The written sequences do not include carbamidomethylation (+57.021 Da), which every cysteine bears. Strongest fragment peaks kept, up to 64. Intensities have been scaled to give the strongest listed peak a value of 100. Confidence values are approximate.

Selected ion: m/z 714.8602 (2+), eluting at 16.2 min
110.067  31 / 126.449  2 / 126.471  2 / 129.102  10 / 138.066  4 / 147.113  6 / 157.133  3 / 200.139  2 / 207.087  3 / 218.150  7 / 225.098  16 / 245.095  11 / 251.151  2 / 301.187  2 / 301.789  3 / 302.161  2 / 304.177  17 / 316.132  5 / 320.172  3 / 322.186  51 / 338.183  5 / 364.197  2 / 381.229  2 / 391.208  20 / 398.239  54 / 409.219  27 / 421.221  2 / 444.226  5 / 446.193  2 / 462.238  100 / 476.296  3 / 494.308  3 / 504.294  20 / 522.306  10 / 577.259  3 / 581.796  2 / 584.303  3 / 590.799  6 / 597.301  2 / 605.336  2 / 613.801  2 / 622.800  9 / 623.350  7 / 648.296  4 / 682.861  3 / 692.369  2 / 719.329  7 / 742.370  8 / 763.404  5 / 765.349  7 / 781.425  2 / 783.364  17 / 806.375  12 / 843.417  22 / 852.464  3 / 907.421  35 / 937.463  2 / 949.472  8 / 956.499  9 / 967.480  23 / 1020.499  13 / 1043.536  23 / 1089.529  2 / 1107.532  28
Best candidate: ALHSITSAADPM(ox)AK
Conf.: high, 99%
Modifications: oxidation on M12
Elemental formula: C60H101N17O21S
Share of listed intensity explained: 88%
Bond coverage: 11 of 13
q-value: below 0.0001
Organism: Sordaria macrospora
Residues whose order the peaks leave open: A1-L2, P11-M12
Ion assignments:
110.067  31 "?" / 126.449  2 "?" / 126.471  2 "?" / 129.102  10 "y1-H2O" / 138.066  4 "?" / 147.113  6 "y1" / 157.133  3 "a2" / 200.139  2 "y2-H2O" / 207.087  3 "internal-HS-H2O" / 218.150  7 "y2" / 225.098  16 "internal-HS" / 245.095  11 "internal-PM(ox)" / 251.151  2 "internal-LH" / 301.187  2 "y3-CH4SO" / 301.789  3 "?" / 302.161  2 "?" / 304.177  17 "b3-H2O" / 316.132  5 "internal-PM(ox)A" / 320.172  3 "internal-LHS-H2O" / 322.186  51 "b3" / 338.183  5 "internal-LHS" / 364.197  2 "?" / 381.229  2 "?" / 391.208  20 "b8(2+)" / 398.239  54 "y4-CH4SO" / 409.219  27 "b4" / 421.221  2 "?" / 444.226  5 "y4-H2O" / 446.193  2 "?" / 462.238  100 "y4" / 476.296  3 "?" / 494.308  3 "a5" / 504.294  20 "b5-H2O" / 522.306  10 "b5" / 577.259  3 "y5" / 581.796  2 "?" / 584.303  3 "y6-CH4SO" / 590.799  6 "y12-CH4SO(2+)" / 597.301  2 "?" / 605.336  2 "b6-H2O" / 613.801  2 "y12-H2O(2+)" / 622.800  9 "y12(2+)" / 623.350  7 "b6" / 648.296  4 "y6" / 682.861  3 "parent-CH4SO(2+)" / 692.369  2 "b7-H2O" / 719.329  7 "y7" / 742.370  8 "y8-CH4SO" / 763.404  5 "b8-H2O" / 765.349  7 "?" / 781.425  2 "b8" / 783.364  17 "?" / 806.375  12 "y8" / 843.417  22 "y9-CH4SO" / 852.464  3 "b9" / 907.421  35 "y9" / 937.463  2 "?" / 949.472  8 "b10-H2O" / 956.499  9 "y10-CH4SO" / 967.480  23 "b10" / 1020.499  13 "y10" / 1043.536  23 "y11-CH4SO" / 1089.529  2 "y11-H2O" / 1107.532  28 "y11"

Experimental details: Sampled organism(s): Sordaria macrospora. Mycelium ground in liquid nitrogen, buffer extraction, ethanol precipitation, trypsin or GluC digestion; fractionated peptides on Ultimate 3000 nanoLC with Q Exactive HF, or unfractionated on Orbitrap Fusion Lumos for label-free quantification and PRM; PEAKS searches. The sample: strain: R19027 (wild type); genotype: wild type; genome: PRJNA391581; material: mycelium; time: 7 days; medium: BMM liquid medium; method: trypsin digestion, pH 8. Proteolysis was carried out with trypsin.